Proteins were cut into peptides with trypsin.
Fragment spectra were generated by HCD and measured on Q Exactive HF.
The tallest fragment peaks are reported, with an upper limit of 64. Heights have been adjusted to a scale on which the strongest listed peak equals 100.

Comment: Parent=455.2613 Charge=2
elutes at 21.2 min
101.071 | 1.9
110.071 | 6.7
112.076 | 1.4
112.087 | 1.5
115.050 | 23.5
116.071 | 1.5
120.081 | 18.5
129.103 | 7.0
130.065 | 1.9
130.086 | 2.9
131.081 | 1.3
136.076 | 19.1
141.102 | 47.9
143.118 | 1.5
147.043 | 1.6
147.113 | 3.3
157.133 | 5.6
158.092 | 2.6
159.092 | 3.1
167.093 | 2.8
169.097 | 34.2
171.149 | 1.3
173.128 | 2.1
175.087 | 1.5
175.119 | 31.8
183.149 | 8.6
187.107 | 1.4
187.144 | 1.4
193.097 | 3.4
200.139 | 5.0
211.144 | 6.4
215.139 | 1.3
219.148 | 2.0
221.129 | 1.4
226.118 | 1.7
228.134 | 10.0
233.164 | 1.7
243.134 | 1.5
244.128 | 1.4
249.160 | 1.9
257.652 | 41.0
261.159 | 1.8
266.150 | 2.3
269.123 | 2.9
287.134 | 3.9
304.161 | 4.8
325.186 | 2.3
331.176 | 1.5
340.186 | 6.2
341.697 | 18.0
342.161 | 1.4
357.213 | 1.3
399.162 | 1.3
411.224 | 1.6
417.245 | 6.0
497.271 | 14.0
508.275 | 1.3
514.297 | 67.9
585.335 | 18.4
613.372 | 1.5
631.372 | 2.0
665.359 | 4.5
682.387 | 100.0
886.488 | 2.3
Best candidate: (carb)-ALPAPIER, 90%
Modified residues: carbamylation on the N-terminus; Calculated monoisotopic mass: 908.5080 Da; Precursor mass error: +0.1 ppm; Share of listed intensity explained: 80%; Neutral mass: 908.508 Da; Residues whose order the peaks leave open: none
Fragment annotation: 112.087 -> imm R-17, 115.050 -> b1, 141.102 -> internal-PA-28, 158.092 -> y1-17, 169.097 -> internal-PA, 175.119 -> y1, 183.149 -> internal-LP-28, 200.139 -> a2, 211.144 -> internal-LP, 215.139 -> internal-IE-28, 228.134 -> b2, 243.134 -> internal-IE, 257.652 -> y4^2, 266.150 -> internal-PAP, 287.134 -> y2-17, 304.161 -> y2, 325.186 -> b3, 340.186 -> internal-PIE, 341.697 -> y6^2, 411.224 -> internal-APIE, 417.245 -> y3, 497.271 -> y4-17, 508.275 -> internal-PAPIE, 514.297 -> y4, 585.335 -> y5, 665.359 -> y6-17, 682.387 -> y6